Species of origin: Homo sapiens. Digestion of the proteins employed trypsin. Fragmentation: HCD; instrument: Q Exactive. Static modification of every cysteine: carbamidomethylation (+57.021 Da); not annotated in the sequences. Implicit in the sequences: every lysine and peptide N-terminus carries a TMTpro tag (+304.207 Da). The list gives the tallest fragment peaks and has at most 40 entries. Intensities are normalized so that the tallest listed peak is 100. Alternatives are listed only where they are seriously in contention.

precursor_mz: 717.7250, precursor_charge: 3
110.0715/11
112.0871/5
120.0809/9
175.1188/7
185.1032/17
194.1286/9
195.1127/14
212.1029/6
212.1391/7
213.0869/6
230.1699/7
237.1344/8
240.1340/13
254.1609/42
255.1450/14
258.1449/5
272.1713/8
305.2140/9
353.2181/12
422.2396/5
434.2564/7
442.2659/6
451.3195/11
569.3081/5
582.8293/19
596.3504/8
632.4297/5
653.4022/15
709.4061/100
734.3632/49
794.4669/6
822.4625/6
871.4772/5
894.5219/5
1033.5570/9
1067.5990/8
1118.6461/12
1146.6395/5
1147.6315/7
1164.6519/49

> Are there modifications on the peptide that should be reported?
The answer is no.

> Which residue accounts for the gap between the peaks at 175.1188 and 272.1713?
Measured gap 97.0525 versus residue mass 97.0528: a match to proline (P).

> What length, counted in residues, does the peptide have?
Peptide length = 16 residues.

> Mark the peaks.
{"175.1188": "y1", "272.1713": "y2", "596.3504": "y5", "871.4772": "y7", "1067.5990": "y9", "1164.6519": "y10", "582.8293": "y10²⁺", "709.4061": "y12²⁺", "434.2564": "b1", "734.3632": "b4", "254.1609": "y2-H2O", "255.1450": "y2-NH3", "1147.6315": "y10-NH3", "195.1127": "internal PP", "212.1029": "internal PN", "213.0869": "internal DP", "422.2396": "internal PPVQ", "569.3081": "internal PPVQF", "112.0871": "imm R-NH3", "120.0809": "imm F", "305.2140": "whole tag"}

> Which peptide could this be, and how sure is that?
1. ENADPRPPVQFPNLPR | 99%

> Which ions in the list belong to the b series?
b1 and b4.

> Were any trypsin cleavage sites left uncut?
It has none.

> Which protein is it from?
Protein DDI1 homolog 2 (DDI2, Q5TDH0), residues 78 to 93.

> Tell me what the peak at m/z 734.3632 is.
m/z 734.3632 is b4: the first 4 residues (ENAD), charge 1+.